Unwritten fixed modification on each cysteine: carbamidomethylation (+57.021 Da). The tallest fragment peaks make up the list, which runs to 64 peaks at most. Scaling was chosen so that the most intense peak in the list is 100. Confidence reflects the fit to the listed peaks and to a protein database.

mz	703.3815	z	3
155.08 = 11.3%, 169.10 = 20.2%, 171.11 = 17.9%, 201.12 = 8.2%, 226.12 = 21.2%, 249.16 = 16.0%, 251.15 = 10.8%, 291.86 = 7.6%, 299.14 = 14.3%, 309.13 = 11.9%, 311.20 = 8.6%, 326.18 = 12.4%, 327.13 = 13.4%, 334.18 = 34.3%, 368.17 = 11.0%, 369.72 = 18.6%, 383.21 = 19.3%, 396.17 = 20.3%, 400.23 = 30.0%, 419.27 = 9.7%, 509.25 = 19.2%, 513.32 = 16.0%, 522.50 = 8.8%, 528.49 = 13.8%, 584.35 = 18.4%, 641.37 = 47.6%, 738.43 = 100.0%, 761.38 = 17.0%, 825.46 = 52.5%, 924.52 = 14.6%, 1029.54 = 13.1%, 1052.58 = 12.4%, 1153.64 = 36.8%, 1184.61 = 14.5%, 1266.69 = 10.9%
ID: GLYLSGNHITQVSPGALGPAR, probability 0.99
Calculated mass: 2107.1174 Da
Precursor error: +2.5 ppm
Bond coverage: 11 of 20
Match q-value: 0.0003
Order taken from the database: G1-L2, L4-I9, G18-R21
Peaks accounted for:
  155.08 internal PG
  171.11 b2
  201.12 internal LS
  226.12 internal PGA
  309.13 internal GNH
  326.18 y3-NH3
  334.18 b3
  369.72 y8++
  383.21 y4-NH3
  396.17 internal SGNH
  400.23 y4
  513.32 y5
  584.35 y6
  641.37 y7
  738.43 y8
  825.46 y9
  924.52 y10
  1052.58 y11
  1153.64 y12
  1184.61 b11

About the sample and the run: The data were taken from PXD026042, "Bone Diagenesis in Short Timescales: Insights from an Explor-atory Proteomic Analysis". The sample was prepared from Rattus rattus. Sample details: material: limb bone; extract: acid-insoluble guanidine hydrochloride extract. Proteins were digested with trypsin. Instrument of acquisition: Q Exactive HF.